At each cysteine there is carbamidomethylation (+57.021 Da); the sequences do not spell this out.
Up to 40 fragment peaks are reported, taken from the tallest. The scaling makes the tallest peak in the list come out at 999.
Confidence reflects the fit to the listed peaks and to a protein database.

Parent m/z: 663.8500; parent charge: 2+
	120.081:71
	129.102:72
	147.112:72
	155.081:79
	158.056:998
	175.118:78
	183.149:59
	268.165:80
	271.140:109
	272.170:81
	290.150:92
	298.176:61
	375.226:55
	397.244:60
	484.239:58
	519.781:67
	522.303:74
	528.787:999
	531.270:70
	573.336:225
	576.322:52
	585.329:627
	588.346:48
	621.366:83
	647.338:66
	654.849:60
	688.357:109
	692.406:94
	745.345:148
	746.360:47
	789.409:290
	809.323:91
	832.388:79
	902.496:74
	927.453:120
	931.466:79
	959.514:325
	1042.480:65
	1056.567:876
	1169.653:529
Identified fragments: internal PG (155.081); y1 (175.118); internal IPG (268.165); y2 (272.170); internal TVP (298.176); internal PGLTD (484.239); y10-H2O++ (519.781); y10++ (528.787); y5 (573.336); y11-H2O++ (576.322); y11++ (585.329); precursor-H2O++ (654.849); y6 (688.357); y7 (789.409); y8 (902.496); y9 (959.514); y10 (1056.567); y11 (1169.653)
Suggested sequence: (ac)-DIPGLTDTTVPR (99%)
Molecular formula: C57H95N15O21
Monoisotopic mass: 1325.6827 Da
Mass error: +2.1 ppm
Explained intensity: 64%
From protein: Small ribosomal subunit protein eS6 (RPS6, P62753)
Residues the ladder does not order: T8-V10

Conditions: Species: Homo sapiens. Experimental condition: run type: fraction series; strain: HEK293; material: cells; fraction: 04. Protease: trypsin. Tandem mass spectra were obtained by HCD.